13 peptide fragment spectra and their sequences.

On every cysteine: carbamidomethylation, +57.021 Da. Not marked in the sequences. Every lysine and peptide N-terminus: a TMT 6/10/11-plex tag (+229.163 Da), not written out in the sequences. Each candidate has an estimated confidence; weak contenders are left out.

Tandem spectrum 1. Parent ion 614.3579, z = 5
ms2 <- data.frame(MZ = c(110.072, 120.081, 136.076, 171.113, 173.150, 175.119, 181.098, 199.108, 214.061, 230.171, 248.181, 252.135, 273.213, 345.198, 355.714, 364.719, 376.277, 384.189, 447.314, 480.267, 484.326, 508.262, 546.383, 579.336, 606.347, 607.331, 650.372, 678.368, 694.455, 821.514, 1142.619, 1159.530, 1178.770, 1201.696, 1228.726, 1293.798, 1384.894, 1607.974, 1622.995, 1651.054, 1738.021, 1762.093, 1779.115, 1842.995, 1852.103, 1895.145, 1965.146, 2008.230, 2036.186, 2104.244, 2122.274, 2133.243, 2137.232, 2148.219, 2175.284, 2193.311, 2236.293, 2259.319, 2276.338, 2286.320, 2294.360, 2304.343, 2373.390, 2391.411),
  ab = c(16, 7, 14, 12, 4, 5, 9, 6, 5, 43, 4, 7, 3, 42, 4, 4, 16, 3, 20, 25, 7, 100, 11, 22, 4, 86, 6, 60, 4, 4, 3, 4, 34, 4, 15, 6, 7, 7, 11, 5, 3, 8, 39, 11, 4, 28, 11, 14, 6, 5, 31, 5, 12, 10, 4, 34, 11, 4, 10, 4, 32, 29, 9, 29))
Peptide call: DYVAPTANLDQKDKQFVAK, high, 99%
Modifications: only the fixed ones
Theoretical neutral mass: 3066.7525 Da
Share of listed intensity explained: 60%
Bond coverage: 12 of 18
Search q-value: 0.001
Order taken from the database: P5-D10, Q15-F16
Matched peaks: [(376.277, "y_1"), (447.314, "y_2"), (546.383, "y_3"), (821.514, "y_5"), (1178.770, "y_6"), (1293.798, "y_7"), (1651.054, "y_8"), (1779.115, "y_9"), (345.198, "b_1"), (508.262, "b_2"), (607.331, "b_3"), (678.368, "b_4"), (1762.093, "y_9-NH3"), (2104.244, "y_12-NH3"), (2175.284, "y_13-NH3"), (2276.338, "y_14-NH3"), (2373.390, "y_15-NH3"), (480.267, "a_2"), (579.336, "a_3"), (650.372, "a_4"), (171.113, "int VA"), (181.098, "int PT-H2O"), (199.108, "int PT"), (384.189, "int PTAN"), (120.081, "Imm-F"), (136.076, "Imm-Y"), (230.171, "intact tag")]

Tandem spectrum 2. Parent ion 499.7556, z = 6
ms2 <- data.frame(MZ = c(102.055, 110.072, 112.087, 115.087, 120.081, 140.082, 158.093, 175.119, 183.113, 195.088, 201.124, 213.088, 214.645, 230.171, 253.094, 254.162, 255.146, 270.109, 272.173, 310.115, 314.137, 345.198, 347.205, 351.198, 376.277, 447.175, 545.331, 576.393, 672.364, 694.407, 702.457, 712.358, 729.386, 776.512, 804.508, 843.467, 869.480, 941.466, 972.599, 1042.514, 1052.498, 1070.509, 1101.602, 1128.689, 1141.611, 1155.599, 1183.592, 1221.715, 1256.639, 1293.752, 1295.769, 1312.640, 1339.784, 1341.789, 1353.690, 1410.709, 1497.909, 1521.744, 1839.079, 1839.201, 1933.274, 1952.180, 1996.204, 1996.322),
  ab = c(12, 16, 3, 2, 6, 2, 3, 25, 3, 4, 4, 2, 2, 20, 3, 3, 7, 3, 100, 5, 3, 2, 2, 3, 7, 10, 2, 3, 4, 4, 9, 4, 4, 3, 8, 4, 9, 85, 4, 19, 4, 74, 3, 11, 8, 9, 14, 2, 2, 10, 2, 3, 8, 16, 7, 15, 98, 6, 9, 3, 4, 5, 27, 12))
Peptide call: DGGGRGPDELEGPDSKLHHGHDPR, fairly high, 90%
Modifications: only the fixed ones
Theoretical neutral mass: 2992.4905 Da
Share of listed intensity explained: 57%
Bond coverage: 9 of 23
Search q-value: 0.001
Order taken from the database: G2-R5, P7-D8, G12-D22
Matched peaks: [(175.119, "y_1"), (272.173, "y_2"), (345.198, "b_1"), (672.364, "b_5"), (729.386, "b_6"), (941.466, "b_8"), (1070.509, "b_9"), (1183.592, "b_10"), (1312.640, "b_11"), (158.093, "y_1-NH3"), (254.162, "y_2-H2O"), (255.146, "y_2-NH3"), (712.358, "b_6-NH3"), (1052.498, "b_9-H2O"), (1042.514, "a_9"), (1155.599, "a_10"), (195.088, "int HG"), (213.088, "int PD"), (253.094, "int HD"), (270.109, "int GPD"), (310.115, "int GHD"), (447.175, "int HGHD"), (102.055, "Imm-E"), (110.072, "Imm-H"), (112.087, "Imm-R-NH3"), (230.171, "intact tag")]

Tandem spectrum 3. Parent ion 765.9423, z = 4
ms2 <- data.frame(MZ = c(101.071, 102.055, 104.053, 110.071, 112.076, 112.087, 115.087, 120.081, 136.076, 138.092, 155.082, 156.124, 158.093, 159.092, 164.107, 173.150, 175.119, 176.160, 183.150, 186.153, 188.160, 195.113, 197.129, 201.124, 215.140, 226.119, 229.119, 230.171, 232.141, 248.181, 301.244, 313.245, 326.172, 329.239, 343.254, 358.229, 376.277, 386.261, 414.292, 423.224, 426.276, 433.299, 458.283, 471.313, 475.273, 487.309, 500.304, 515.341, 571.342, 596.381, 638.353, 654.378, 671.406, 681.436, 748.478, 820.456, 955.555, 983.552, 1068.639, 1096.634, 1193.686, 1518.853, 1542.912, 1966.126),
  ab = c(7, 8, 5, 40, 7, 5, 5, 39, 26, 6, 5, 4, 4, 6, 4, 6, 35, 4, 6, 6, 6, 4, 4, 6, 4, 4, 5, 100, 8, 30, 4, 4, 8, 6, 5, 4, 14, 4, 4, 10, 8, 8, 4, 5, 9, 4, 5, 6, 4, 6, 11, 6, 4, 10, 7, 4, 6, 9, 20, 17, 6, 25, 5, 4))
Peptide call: VEGRPGASLPPLDLQALEKELVDR, fairly high, 90%
Modifications: only the fixed ones
Theoretical neutral mass: 3059.7385 Da
Share of listed intensity explained: 49%
Bond coverage: 9 of 23
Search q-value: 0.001
Order taken from the database: G3-R4, P5-S8, P11-D13, L14-L21, V22-D23
Matched peaks: [(175.119, "y_1"), (195.113, "y_3²⁺"), (1542.912, "y_11"), (329.239, "b_1"), (458.283, "b_2"), (671.406, "b_4"), (983.552, "b_8"), (1096.634, "b_9"), (1193.686, "b_10"), (1518.853, "b_13"), (158.093, "y_1-NH3"), (654.378, "b_4-NH3"), (301.244, "a_1"), (487.309, "a_3"), (955.555, "a_8"), (1068.639, "a_9"), (226.119, "int PGA"), (326.172, "int PLD"), (423.224, "int PPLD"), (426.276, "int LQAL"), (638.353, "int PLDLQA"), (101.071, "Imm-Q"), (102.055, "Imm-E"), (112.087, "Imm-R-NH3"), (230.171, "intact tag")]

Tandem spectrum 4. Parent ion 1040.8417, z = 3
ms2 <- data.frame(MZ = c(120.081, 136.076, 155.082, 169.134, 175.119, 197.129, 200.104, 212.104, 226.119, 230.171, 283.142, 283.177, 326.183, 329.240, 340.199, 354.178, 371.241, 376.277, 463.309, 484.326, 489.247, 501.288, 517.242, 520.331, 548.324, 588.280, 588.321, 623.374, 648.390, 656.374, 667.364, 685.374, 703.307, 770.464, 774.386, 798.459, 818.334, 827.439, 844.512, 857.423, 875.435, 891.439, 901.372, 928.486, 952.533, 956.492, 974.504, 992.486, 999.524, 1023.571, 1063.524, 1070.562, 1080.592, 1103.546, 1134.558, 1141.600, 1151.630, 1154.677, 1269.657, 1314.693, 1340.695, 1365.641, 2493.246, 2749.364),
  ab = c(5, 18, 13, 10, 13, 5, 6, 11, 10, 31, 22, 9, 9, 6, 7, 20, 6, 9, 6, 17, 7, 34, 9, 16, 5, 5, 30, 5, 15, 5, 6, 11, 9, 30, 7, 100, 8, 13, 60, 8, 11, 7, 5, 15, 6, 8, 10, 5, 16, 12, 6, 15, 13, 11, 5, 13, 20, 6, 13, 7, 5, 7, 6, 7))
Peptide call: VGDSPIPGAGAYADDTAGAAAATGNGDILM[Oxidation]R, high, 99%
Modifications: oxidation on M30
Theoretical neutral mass: 3119.5032 Da
Share of listed intensity explained: 65%
Bond coverage: 16 of 30
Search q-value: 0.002
Order taken from the database: G2-D3, P7-G8, A13-A20, G24-D27, I28-M30
Matched peaks: [(175.119, "y_1"), (548.324, "y_4"), (891.439, "y_8"), (992.486, "y_9"), (1063.524, "y_10"), (1134.558, "y_11"), (329.240, "b_1"), (501.288, "b_3"), (588.321, "b_4"), (685.374, "b_5"), (798.459, "b_6"), (952.533, "b_8"), (1023.571, "b_9"), (1080.592, "b_10"), (1151.630, "b_11"), (1314.693, "b_12"), (371.241, "y_3-CH4SO"), (484.326, "y_4-CH4SO"), (656.374, "y_6-CH4SO"), (827.439, "y_8-CH4SO"), (928.486, "y_9-CH4SO"), (999.524, "y_10-CH4SO"), (1070.562, "y_11-CH4SO"), (1141.600, "y_12-CH4SO"), (1269.657, "y_14-CH4SO"), (1340.695, "y_15-CH4SO"), (667.364, "b_5-H2O"), (770.464, "a_6"), (200.104, "int AGA"), (226.119, "int PGA"), (283.142, "int PGAG"), (354.178, "int PGAGA"), (517.242, "int PGAGAY"), (136.076, "Imm-Y"), (230.171, "intact tag")]

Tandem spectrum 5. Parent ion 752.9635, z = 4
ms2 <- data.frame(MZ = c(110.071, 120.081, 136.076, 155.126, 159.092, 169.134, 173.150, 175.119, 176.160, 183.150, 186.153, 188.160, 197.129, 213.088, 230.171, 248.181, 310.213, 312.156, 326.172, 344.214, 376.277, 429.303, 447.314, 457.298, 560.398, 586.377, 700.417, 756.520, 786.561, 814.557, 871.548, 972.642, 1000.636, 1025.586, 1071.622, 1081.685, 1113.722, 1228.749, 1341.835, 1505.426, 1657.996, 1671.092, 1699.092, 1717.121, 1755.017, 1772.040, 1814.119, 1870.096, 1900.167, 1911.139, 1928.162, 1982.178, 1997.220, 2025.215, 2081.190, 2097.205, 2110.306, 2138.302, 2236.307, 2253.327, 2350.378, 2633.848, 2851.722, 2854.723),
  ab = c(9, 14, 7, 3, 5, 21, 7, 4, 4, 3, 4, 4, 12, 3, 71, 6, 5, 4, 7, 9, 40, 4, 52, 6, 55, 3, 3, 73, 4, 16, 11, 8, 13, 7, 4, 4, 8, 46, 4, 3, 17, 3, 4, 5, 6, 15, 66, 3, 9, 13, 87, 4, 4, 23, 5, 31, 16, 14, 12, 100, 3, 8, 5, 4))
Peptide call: NLKWLDLKDNPLDPVLAK, high, 99%
Modifications: only the fixed ones
Theoretical neutral mass: 3007.8246 Da
Share of listed intensity explained: 82%
Bond coverage: 17 of 17
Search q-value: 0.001
Order taken from the database: none
Matched peaks: [(376.277, "y_1"), (447.314, "y_2"), (560.398, "y_3"), (756.520, "y_5"), (871.548, "y_6"), (1081.685, "y_8"), (344.214, "b_1"), (457.298, "b_2"), (814.557, "b_3"), (1000.636, "b_4"), (1113.722, "b_5"), (1228.749, "b_6"), (1341.835, "b_7"), (1699.092, "b_8"), (1814.119, "b_9"), (1928.162, "b_10"), (2025.215, "b_11"), (2138.302, "b_12"), (2253.327, "b_13"), (2350.378, "b_14"), (1911.139, "b_10-NH3"), (2236.307, "b_13-NH3"), (429.303, "a_2"), (786.561, "a_3"), (972.642, "a_4"), (1671.092, "a_8"), (1900.167, "a_10"), (1997.220, "a_11"), (2110.306, "a_12"), (169.134, "int PV-CO"), (197.129, "int PV"), (213.088, "int DP"), (310.213, "int PVL"), (312.156, "int DPV"), (326.172, "int PLD"), (586.377, "int DLK"), (700.417, "int LKDN"), (159.092, "Imm-W"), (230.171, "intact tag")]

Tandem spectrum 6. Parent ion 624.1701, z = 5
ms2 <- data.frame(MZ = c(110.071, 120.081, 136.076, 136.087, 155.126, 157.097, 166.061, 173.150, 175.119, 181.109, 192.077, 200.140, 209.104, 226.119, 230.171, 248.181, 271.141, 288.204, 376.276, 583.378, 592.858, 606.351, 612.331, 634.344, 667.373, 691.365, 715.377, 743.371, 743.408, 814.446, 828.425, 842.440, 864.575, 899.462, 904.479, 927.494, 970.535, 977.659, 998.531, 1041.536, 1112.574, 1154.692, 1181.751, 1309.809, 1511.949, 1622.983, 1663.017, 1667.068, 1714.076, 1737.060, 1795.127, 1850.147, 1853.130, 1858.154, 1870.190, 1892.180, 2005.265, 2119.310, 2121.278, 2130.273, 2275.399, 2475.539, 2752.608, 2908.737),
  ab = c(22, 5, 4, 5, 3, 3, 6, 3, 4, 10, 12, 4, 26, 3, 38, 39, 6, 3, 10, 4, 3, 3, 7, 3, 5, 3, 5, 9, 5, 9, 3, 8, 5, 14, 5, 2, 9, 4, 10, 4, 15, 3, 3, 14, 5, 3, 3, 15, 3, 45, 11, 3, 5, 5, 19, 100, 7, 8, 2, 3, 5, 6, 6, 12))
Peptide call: AHSSMVGVNLPQKAGGFLMKK, high, 99%
Modifications: only the fixed ones
Theoretical neutral mass: 3115.8174 Da
Share of listed intensity explained: 56%
Bond coverage: 14 of 20
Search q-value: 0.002
Order taken from the database: A1-S4, A14-G15, G16-F17, M19-K20
Matched peaks: [(376.276, "y_1"), (864.575, "y_3"), (977.659, "y_4"), (1181.751, "y_6"), (1309.809, "y_8"), (1667.068, "y_9"), (1795.127, "y_10"), (1892.180, "y_11"), (2005.265, "y_12"), (2119.310, "y_13"), (2275.399, "y_15"), (612.331, "b_4"), (743.371, "b_5"), (842.440, "b_6"), (899.462, "b_7"), (998.531, "b_8"), (1112.574, "b_9"), (715.377, "a_5"), (814.446, "a_6"), (970.535, "a_8"), (157.097, "int VG"), (226.119, "int PQ"), (271.141, "int GVN"), (583.378, "int PQK"), (110.071, "Imm-H"), (120.081, "Imm-F"), (230.171, "intact tag")]

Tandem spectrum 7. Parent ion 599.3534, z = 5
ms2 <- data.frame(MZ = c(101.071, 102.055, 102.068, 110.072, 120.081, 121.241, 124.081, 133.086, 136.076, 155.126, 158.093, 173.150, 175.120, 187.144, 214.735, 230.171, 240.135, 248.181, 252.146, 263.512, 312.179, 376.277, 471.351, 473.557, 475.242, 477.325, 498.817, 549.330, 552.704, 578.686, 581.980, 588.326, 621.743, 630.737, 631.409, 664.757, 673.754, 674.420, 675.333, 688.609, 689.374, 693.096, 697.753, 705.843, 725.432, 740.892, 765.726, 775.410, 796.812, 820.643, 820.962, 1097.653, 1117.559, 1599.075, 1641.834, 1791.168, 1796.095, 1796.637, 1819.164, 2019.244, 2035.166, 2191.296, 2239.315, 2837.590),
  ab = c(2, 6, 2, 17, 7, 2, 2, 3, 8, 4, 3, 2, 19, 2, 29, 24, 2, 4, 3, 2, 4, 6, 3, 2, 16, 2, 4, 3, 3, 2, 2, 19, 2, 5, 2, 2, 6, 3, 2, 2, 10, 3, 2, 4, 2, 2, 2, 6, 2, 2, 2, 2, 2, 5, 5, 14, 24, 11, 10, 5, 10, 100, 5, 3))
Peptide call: KKPKAEGYAEGDLTLYHR, high, 99%
Modifications: only the fixed ones
Theoretical neutral mass: 2991.7317 Da
Share of listed intensity explained: 59%
Bond coverage: 11 of 17
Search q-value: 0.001
Order taken from the database: K1-E6, G11-D12
Matched peaks: [(175.120, "y_1"), (312.179, "y_2"), (475.242, "y_3"), (588.326, "y_4"), (689.374, "y_5"), (1599.075, "b_6"), (552.704, "b_7³⁺"), (1819.164, "b_8"), (630.737, "b_9³⁺"), (2019.244, "b_10"), (673.754, "b_10³⁺"), (2191.296, "b_12"), (158.093, "y_1-NH3"), (1791.168, "a_8"), (102.055, "Imm-E"), (110.072, "Imm-H"), (136.076, "Imm-Y"), (230.171, "intact tag")]

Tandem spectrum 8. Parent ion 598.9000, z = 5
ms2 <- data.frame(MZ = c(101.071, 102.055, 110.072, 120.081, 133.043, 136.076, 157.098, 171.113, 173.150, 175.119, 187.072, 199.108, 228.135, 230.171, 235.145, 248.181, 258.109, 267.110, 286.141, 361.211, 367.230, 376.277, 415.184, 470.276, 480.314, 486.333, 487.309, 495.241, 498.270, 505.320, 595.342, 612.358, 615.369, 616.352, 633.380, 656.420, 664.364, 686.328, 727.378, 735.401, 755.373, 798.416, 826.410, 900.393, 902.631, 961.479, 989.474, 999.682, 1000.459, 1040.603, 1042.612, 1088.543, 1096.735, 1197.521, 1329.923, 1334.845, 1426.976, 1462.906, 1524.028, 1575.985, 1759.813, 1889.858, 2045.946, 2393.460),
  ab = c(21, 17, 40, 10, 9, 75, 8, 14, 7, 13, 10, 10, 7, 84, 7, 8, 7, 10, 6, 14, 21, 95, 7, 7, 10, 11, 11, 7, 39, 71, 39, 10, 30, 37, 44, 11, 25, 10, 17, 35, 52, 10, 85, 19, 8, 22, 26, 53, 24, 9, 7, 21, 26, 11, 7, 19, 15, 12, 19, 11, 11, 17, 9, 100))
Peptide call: HIDCAYVYQNEHEVGEAIQEK, high, 99%
Modifications: only the fixed ones
Theoretical neutral mass: 2989.4646 Da
Share of listed intensity explained: 58%
Bond coverage: 11 of 20
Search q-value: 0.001
Order taken from the database: Y8-H12, E13-I18
Matched peaks: [(376.277, "y_1"), (505.320, "y_2"), (633.380, "y_3"), (367.230, "b_1"), (480.314, "b_2"), (595.342, "b_3"), (755.373, "b_4"), (826.410, "b_5"), (989.474, "b_6"), (495.241, "b_6²⁺"), (1088.543, "b_7"), (1759.813, "b_12"), (487.309, "y_2-H2O"), (615.369, "y_3-H2O"), (727.378, "a_4"), (798.416, "a_5"), (961.479, "a_6"), (157.098, "int VG"), (187.072, "int GE"), (258.109, "int QE"), (267.110, "int EH"), (286.141, "int EVG"), (415.184, "int EVGE"), (101.071, "Imm-Q"), (102.055, "Imm-E"), (110.072, "Imm-H"), (133.043, "Imm-C(cam)"), (136.076, "Imm-Y"), (230.171, "intact tag")]

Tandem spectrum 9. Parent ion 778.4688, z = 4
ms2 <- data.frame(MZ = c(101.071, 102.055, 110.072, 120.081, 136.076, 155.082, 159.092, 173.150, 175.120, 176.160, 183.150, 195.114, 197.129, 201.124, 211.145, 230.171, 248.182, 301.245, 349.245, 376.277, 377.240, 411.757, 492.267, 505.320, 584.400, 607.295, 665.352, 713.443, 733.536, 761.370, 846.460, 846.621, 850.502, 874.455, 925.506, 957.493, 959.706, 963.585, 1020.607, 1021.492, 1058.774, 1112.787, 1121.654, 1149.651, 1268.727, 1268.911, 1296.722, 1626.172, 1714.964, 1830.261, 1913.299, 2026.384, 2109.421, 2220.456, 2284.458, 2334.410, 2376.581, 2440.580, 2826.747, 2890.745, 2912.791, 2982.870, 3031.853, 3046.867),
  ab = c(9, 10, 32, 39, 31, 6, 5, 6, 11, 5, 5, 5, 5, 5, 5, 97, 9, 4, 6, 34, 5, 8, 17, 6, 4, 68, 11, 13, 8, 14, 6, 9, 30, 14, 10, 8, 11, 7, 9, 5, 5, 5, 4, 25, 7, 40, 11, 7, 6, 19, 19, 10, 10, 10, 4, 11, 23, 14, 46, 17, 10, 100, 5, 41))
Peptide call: FDDPGLM[Oxidation]LM[Oxidation]GFKPLVLLKK, high, 99%
Modifications: oxidation on M7 and oxidation on M9
Theoretical neutral mass: 3109.8459 Da
Share of listed intensity explained: 43%
Bond coverage: 14 of 18
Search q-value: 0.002
Order taken from the database: P4-G5, L8-M9, G10-F11, P13-L14
Matched peaks: [(376.277, "y_1"), (733.536, "y_2"), (846.621, "y_3"), (959.706, "y_4"), (1058.774, "y_5"), (1268.911, "y_7"), (1626.172, "y_8"), (1830.261, "y_10"), (377.240, "b_1"), (492.267, "b_2"), (607.295, "b_3"), (761.370, "b_5"), (874.455, "b_6"), (1021.492, "b_7"), (1913.299, "y_11-CH4SO"), (2026.384, "y_12-CH4SO"), (2440.580, "y_16-CH4SO"), (957.493, "b_7-CH4SO"), (349.245, "a_1"), (846.460, "a_6"), (120.081, "Imm-F"), (230.171, "intact tag")]

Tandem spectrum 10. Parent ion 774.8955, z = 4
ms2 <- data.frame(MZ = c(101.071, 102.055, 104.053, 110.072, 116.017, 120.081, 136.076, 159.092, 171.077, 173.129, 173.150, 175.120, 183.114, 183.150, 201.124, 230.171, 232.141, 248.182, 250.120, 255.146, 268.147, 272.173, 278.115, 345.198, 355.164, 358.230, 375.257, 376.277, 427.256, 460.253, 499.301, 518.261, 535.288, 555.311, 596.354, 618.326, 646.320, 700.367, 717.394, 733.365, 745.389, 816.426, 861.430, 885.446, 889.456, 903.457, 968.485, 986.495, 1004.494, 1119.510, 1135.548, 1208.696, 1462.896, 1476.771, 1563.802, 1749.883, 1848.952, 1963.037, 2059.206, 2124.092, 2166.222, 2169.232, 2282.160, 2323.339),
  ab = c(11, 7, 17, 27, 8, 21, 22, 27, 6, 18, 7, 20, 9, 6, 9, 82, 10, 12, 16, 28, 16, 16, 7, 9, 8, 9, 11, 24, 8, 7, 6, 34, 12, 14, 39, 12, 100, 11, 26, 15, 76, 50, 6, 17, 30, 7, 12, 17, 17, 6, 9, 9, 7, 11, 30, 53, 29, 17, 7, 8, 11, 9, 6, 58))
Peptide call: AGCQVASTMLVWSKDDGVSWSTPR, high, 99%
Modifications: only the fixed ones
Theoretical neutral mass: 3095.5574 Da
Share of listed intensity explained: 59%
Bond coverage: 17 of 23
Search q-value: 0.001
Order taken from the database: A1-G2, T8-M9, G17-V18, S19-W20, S21-T22
Matched peaks: [(175.120, "y_1"), (272.173, "y_2"), (460.253, "y_4"), (733.365, "y_6"), (889.456, "y_8"), (1119.510, "y_10"), (1476.771, "y_11"), (1563.802, "y_12"), (1749.883, "y_13"), (1848.952, "y_14"), (358.230, "b_2"), (518.261, "b_3"), (646.320, "b_4"), (745.389, "b_5"), (816.426, "b_6"), (903.457, "b_7"), (1135.548, "b_9"), (255.146, "y_2-NH3"), (885.446, "b_7-H2O"), (986.495, "b_8-H2O"), (618.326, "a_4"), (717.394, "a_5"), (101.071, "Imm-Q"), (104.053, "Imm-M"), (159.092, "Imm-W"), (230.171, "intact tag")]

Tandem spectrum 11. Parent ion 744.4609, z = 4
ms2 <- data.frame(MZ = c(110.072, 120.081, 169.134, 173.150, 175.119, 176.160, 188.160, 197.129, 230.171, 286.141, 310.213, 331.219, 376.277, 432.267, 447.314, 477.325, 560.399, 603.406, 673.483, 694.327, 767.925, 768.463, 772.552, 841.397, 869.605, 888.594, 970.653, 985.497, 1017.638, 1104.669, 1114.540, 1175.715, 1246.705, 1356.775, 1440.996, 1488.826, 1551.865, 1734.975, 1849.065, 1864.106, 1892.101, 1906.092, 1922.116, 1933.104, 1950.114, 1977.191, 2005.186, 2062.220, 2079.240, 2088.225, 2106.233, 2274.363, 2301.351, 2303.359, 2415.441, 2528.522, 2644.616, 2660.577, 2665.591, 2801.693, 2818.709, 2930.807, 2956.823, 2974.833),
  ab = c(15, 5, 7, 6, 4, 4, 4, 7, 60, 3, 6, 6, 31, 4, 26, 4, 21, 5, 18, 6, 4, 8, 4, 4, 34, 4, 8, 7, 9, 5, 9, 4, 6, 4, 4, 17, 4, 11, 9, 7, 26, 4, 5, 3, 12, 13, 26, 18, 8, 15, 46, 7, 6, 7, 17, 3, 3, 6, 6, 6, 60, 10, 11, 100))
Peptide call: TTVKESATEEKLTPVLLAK, high, 99%
Modifications: only the fixed ones
Theoretical neutral mass: 2973.8137 Da
Share of listed intensity explained: 61%
Bond coverage: 15 of 18
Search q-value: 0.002
Order taken from the database: V3-K4, T8-E10
Matched peaks: [(376.277, "y_1"), (447.314, "y_2"), (560.399, "y_3"), (673.483, "y_4"), (772.552, "y_5"), (869.605, "y_6"), (970.653, "y_7"), (1440.996, "y_9"), (2644.616, "y_18"), (331.219, "b_1"), (432.267, "b_2"), (888.594, "b_4"), (1017.638, "b_5"), (1104.669, "b_6"), (1175.715, "b_7"), (767.925, "b_10²⁺"), (1892.101, "b_11"), (2005.186, "b_12"), (2106.233, "b_13"), (2415.441, "b_16"), (2528.522, "b_17"), (2088.225, "b_13-H2O"), (1864.106, "a_11"), (1977.191, "a_12"), (2974.833, "precursor"), (310.213, "int PVL"), (230.171, "intact tag")]

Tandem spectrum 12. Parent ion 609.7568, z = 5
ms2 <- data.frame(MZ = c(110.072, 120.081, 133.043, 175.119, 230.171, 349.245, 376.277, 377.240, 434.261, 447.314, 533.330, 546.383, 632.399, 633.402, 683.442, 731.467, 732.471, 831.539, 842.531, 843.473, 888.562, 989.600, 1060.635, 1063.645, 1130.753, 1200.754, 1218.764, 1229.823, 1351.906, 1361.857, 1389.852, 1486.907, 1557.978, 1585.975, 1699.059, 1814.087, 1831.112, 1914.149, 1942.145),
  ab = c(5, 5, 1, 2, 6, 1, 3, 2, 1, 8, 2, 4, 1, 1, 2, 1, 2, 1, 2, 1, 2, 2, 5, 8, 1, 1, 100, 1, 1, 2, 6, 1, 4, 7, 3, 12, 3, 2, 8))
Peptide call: GKKEVCPVLDQFLCHVAK, high, 99%
Modifications: only the fixed ones
Theoretical neutral mass: 3043.7486 Da
Share of listed intensity explained: 38%
Bond coverage: 13 of 17
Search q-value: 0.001
Order taken from the database: G1-E4, F12-L13
Matched peaks: [(376.277, "y_1"), (447.314, "y_2"), (546.383, "y_3"), (683.442, "y_4"), (843.473, "y_5"), (1130.753, "b_4"), (1229.823, "b_5"), (1389.852, "b_6"), (1486.907, "b_7"), (1585.975, "b_8"), (1699.059, "b_9"), (1814.087, "b_10"), (1942.145, "b_11"), (1361.857, "a_6"), (1557.978, "a_8"), (1914.149, "a_11"), (110.072, "Imm-H"), (120.081, "Imm-F"), (133.043, "Imm-C(cam)"), (230.171, "intact tag")]

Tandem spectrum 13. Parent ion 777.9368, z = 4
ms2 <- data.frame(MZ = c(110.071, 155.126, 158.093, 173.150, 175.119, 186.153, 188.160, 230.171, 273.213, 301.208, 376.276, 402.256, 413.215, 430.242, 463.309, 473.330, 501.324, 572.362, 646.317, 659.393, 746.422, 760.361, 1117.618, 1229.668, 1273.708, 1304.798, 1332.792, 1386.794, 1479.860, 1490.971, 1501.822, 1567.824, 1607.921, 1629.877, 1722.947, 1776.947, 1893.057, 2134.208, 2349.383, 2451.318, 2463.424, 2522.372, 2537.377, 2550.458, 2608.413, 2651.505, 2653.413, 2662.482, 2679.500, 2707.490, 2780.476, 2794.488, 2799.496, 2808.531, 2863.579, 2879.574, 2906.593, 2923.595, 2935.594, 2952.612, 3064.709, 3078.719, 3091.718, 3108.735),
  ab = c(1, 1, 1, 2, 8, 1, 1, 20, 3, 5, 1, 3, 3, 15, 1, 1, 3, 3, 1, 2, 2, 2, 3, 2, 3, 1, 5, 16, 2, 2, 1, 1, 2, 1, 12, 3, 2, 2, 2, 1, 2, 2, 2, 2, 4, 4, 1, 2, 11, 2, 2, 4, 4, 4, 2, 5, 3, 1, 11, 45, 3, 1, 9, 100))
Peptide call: ATVASSTQKFQDLGVKNSEPSAR, high, 99%
Modifications: only the fixed ones
Theoretical neutral mass: 3107.7184 Da
Share of listed intensity explained: 71%
Bond coverage: 20 of 22
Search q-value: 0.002
Order taken from the database: T7-Q8, P20-S21
Matched peaks: [(175.119, "y_1"), (430.242, "y_4"), (646.317, "y_6"), (760.361, "y_7"), (1117.618, "y_8"), (1273.708, "y_10"), (1386.794, "y_11"), (1501.822, "y_12"), (1629.877, "y_13"), (1776.947, "y_14"), (2134.208, "y_15"), (2537.377, "y_19"), (2608.413, "y_20"), (2707.490, "y_21"), (2808.531, "y_22"), (301.208, "b_1"), (402.256, "b_2"), (501.324, "b_3"), (572.362, "b_4"), (659.393, "b_5"), (746.422, "b_6"), (1332.792, "b_9"), (1479.860, "b_10"), (1607.921, "b_11"), (1722.947, "b_12"), (1893.057, "b_14"), (2349.383, "b_16"), (2463.424, "b_17"), (2550.458, "b_18"), (2679.500, "b_19"), (2863.579, "b_21"), (158.093, "y_1-NH3"), (413.215, "y_4-NH3"), (2662.482, "b_19-NH3"), (273.213, "a_1"), (473.330, "a_3"), (1304.798, "a_9"), (2651.505, "a_19"), (3108.735, "precursor"), (230.171, "intact tag")]

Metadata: The sample derives from Homo sapiens. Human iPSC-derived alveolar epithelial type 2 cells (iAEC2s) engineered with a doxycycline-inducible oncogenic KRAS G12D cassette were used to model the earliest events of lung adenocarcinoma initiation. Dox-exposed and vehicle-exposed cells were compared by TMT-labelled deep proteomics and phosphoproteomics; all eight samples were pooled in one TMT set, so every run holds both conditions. Proteins were proteolysed with trypsin. Spectrometer: Q Exactive HF-X. These are deconvoluted peaks, so an ion of higher charge, the precursor included, can appear at its 1+ m/z.